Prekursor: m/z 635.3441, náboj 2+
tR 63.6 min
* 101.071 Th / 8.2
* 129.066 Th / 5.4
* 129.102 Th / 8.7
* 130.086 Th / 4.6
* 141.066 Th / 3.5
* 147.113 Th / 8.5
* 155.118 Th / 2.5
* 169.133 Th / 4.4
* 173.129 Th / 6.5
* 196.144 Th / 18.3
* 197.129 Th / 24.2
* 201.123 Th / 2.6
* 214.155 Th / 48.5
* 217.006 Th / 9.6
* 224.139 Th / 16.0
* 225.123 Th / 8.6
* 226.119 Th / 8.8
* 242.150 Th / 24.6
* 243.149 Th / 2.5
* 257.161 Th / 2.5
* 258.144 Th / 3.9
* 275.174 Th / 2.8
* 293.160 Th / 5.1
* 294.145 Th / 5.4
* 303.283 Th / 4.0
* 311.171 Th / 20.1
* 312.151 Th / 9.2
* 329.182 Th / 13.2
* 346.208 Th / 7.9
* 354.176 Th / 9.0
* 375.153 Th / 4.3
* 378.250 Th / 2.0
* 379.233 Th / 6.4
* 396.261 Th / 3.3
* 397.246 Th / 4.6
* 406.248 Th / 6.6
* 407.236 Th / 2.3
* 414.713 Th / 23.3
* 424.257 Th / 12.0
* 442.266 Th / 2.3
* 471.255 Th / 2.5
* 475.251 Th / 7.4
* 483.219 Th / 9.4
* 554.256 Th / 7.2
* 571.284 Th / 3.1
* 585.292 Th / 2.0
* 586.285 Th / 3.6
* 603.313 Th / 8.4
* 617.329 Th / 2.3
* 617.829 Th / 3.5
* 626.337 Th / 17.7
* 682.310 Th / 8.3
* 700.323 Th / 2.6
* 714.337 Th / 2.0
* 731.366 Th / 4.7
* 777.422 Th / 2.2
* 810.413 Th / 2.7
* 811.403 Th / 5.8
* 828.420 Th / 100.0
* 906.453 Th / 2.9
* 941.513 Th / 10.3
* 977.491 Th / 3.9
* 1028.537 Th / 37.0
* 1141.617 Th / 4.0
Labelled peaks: {"a1": 101.071, "y1-H2O": 129.102, "y1-NH3": 130.086, "y1": 147.113, "internal LS-CO": 173.129, "internal LS": 201.123, "a2": 214.155, "b2-H2O": 224.139, "b2-NH3": 225.123, "internal PQ": 226.119, "b2": 242.150, "y2-H2O": 257.161, "y2-NH3": 258.144, "y2": 275.174, "b3-H2O": 311.171, "b3-NH3": 312.151, "b3": 329.182, "y3": 346.208, "internal PQQ": 354.176, "y7++": 414.713, "b4-H2O": 424.257, "b4": 442.266, "y8++": 471.255, "y4": 475.251, "internal PQQE": 483.219, "internal PQQEA": 554.256, "y5-H2O": 585.292, "y5-NH3": 586.285, "y5": 603.313, "parent-H2O++": 626.337, "internal PQQEAQ": 682.310, "y6-NH3": 714.337, "y6": 731.366, "b7-H2O": 777.422, "y7-H2O": 810.413, "y7": 828.420, "y8": 941.513, "y9": 1028.537, "y10": 1141.617}
Rank 1: QLSLPQQEAQK (99%)
PTMs: none
Chemical formula: C54H92N16O19
Monoisotopic mass: 1268.6725 Da
Matched intensity: 78%
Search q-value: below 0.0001
Source protein: AP-2 complex subunit alpha-1 (AP2A1, O95782)
Position in protein: 881-891
Taxon: Homo sapiens
Measured neutral mass: 1268.674 Da
Order not shown by the fragments: none

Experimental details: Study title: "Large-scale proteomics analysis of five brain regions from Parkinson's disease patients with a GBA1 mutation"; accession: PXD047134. Sample organism: Homo sapiens. Sample conditions: material: brain tissue; clinical group: control. The sample was digested using trypsin. Spectra were acquired by HCD fragmentation; the instrument was Q Exactive HF.